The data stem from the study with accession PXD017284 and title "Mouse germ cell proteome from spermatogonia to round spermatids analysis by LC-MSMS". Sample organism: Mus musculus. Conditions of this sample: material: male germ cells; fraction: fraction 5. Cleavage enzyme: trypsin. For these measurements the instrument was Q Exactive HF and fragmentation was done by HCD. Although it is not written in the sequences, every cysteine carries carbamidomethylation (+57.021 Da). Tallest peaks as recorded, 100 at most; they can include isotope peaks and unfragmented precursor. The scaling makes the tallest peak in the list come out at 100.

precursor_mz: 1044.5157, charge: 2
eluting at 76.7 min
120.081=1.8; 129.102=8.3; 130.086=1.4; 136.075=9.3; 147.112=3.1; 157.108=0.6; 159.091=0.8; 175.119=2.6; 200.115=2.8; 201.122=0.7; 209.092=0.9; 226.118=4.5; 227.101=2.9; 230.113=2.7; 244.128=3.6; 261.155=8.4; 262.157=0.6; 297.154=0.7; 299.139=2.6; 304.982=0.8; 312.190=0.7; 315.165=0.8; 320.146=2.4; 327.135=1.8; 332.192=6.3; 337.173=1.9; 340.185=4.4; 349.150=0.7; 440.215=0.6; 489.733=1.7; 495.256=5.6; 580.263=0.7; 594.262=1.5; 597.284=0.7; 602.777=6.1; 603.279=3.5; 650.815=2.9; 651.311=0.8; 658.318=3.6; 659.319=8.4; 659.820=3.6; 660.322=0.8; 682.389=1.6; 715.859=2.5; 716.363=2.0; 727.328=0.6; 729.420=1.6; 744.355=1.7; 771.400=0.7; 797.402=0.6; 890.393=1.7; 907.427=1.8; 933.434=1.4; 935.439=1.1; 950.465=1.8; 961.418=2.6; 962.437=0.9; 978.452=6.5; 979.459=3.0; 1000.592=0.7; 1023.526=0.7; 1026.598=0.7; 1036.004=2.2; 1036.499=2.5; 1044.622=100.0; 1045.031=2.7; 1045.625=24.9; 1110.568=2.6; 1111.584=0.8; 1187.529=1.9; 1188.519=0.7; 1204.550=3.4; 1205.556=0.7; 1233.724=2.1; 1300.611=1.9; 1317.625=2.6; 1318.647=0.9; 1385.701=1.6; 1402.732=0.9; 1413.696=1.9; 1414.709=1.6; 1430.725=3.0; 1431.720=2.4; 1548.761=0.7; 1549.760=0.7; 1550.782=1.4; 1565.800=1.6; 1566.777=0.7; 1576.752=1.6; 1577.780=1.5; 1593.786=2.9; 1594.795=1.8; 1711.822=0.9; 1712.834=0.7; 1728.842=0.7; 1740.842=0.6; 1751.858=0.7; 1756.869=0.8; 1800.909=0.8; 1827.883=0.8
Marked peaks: y1 +K at 147.112 | y2 +N at 261.155 | y3 +A at 332.192 | y4 +Y at 495.256 | y5 +Y at 658.318 | y6 +L at 771.400 | y9 +PEL at 1110.568 | y14 at 1751.858 | b1 +(carb)-R at 200.115 | b2 +H at 337.173 | b4 +PY at 597.284 | b5 +F at 744.355 | b6 +Y at 907.427 | b7 +A at 978.452 | b9 +PE at 1204.550 | b9^2+ at 602.777 | b10 +L at 1317.625 | b10^2+ at 659.319 | b11 +L at 1430.725 | b11^2+ at 715.859 | b12 +Y at 1593.786 | b12^2+ at 797.402 | b13 +Y at 1756.869 | b14 +A at 1827.883 | y1-H2O at 129.102 | y1-NH3 at 130.086 | y2-NH3 at 244.128 | y3-NH3 at 315.165 | b2-NH3 at 320.146 | b4-NH3 at 580.263 | b5-NH3 at 727.328 | b6-NH3 at 890.393 | b7-NH3 at 961.418 | b9-NH3 at 1187.529 | b9-NH3^2+ at 594.262 | b10-NH3 at 1300.611 | b10-NH3^2+ at 650.815 | b11-NH3 at 1413.696 | b12-NH3 at 1576.752 | a5 at 716.363 | a7 at 950.465 | a11 at 1402.732 | a13 at 1728.842 | parent-NH3^2+ at 1036.004 | PE-H2O internal at 209.092 | PE internal at 227.101 | YY-CO internal at 299.139 | YY internal at 327.135 | PEL internal at 340.185 | YAN internal at 349.150 | LYY internal at 440.215 | imm. F at 120.081 | imm. Y at 136.075 | y2 13C at 262.157 | b9^2+ 13C at 603.279 | b10-NH3^2+ 13C at 651.311 | b10^2+ 13C at 659.820 | b10^2+ 13C2 at 660.322 | b7 13C at 979.459 | parent-NH3^2+ 13C at 1036.499 | b9 13C at 1205.556 | b11-NH3 13C at 1414.709 | b11 13C at 1431.720 | b12 13C at 1594.795
Leading candidate: (carb)-RHPYFYAPELLYYANK, likely, 80%
Measured neutral mass: 2087.017 Da